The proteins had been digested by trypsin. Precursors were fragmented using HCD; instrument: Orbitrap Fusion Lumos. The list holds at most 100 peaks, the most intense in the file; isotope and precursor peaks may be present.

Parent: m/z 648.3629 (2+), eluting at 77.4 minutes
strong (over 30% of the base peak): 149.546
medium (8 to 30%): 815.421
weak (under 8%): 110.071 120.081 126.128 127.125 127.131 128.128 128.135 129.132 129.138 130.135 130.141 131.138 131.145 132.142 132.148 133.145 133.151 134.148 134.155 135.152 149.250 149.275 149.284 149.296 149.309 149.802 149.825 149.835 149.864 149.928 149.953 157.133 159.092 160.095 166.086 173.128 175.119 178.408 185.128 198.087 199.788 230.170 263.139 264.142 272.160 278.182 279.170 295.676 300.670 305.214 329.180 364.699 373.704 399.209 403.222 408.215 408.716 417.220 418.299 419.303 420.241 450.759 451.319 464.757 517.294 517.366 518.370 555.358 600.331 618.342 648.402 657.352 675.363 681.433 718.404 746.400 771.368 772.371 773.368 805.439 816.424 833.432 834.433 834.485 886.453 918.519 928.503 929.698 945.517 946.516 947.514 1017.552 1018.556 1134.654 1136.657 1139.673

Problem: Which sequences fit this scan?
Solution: (+304.21)-DPTGASIALF (99%)

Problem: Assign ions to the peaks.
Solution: b6-H2O = 815.421, b6 = 833.432, b1 = 420.241, b4 = 675.363, b3 = 618.342, b5 = 746.400, b8 = 1017.552, b7 = 946.516, imm. F = 120.081, y2 = 279.170, reporter ion = 131.138, reporter ion = 130.141, reporter ion = 127.131, reporter ion = 128.135, reporter ion = 128.128, reporter ion = 132.148, reporter ion = 129.132, y1 = 166.086, reporter ion = 129.138, reporter ion = 133.151, b6-H2O iso1 = 816.424, reporter ion = 127.125, reporter ion = 130.135, reporter ion = 131.145, reporter ion = 134.155, b6 iso1 = 834.433, reporter ion = 134.148, reporter ion = 135.152, reporter ion = 132.142, reporter ion = 133.145, reporter ion = 126.128, b4-H2O = 657.352, intact tag = 305.214, a5 = 718.404, b7-H2O = 928.503, a7 = 918.519, b7 iso1 = 947.514, b2 = 517.294, b3-H2O = 600.331, a6 = 805.439, b8 iso1 = 1018.556

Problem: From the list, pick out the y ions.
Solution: y1 and y2.

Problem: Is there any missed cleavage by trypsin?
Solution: No, none.